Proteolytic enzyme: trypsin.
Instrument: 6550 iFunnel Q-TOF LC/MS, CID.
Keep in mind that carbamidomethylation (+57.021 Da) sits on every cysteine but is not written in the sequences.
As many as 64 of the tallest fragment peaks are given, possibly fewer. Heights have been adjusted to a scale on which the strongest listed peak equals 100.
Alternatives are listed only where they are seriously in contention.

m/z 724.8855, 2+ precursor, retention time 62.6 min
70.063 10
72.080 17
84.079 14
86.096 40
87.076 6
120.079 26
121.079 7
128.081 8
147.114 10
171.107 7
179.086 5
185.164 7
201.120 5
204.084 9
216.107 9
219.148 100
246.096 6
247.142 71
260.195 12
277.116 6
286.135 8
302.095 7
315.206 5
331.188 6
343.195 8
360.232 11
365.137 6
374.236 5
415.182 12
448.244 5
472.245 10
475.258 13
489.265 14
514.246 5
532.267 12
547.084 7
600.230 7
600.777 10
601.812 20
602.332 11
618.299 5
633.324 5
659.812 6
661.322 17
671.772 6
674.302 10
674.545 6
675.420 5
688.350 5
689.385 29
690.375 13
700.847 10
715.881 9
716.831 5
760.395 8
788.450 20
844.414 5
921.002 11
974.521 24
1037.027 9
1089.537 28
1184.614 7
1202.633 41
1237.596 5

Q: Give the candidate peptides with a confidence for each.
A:
1. FVLDGEVTVDNIK (0.99)

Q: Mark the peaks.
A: 147.11 -> y(1), 260.20 -> y(2), 374.24 -> y(3), 489.27 -> y(4), 689.39 -> y(6), 788.45 -> y(7), 974.52 -> y(9), 1089.54 -> y(10), 1202.63 -> y(11), 601.81 -> y(11)++, 247.14 -> b(2), 360.23 -> b(3), 475.26 -> b(4), 532.27 -> b(5), 661.32 -> b(6), 760.40 -> b(7), 472.25 -> y(4)-NH3, 1184.61 -> y(11)-H2O, 219.15 -> a(2), 633.32 -> a(6), 715.88 -> p-H2O++, 415.18 -> internal LDGE, 72.08 -> V immonium, 86.10 -> L/I immonium, 120.08 -> F immonium

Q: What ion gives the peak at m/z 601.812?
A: The peak at m/z 601.812 comes from y(11)++, that is, the last 11 residues (LDGEVTVDNIK), charge 2+.

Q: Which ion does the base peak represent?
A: m/z 219.148 is assigned as a(2), that is, the first 2 residues (FV), charge 1+, minus CO.

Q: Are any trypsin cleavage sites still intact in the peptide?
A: None.